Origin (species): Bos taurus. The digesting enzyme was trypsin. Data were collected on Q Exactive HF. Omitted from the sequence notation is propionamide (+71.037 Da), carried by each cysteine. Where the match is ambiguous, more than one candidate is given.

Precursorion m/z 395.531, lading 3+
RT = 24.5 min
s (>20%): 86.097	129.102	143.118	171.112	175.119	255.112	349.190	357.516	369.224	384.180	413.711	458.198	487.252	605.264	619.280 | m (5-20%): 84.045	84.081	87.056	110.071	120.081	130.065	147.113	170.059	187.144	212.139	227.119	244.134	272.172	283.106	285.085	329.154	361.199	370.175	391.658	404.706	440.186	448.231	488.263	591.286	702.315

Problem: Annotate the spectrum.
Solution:
* 369.224 = y3
* 413.711 = y7^2
* 175.119 = y1
* 349.190 = y6^2
* 357.516 = y9^3
* 458.198 = internal EGRD
* 404.706 = y7-H2O^2
* 120.081 = Imm-F
* 87.056 = a1
* 329.154 = internal GRD
* 702.315 = internal PFEGRD
* 84.045 = Imm-E-H2O
* 272.172 = y2

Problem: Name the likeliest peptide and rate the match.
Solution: NPFEGRDPPR
Reliability: 99%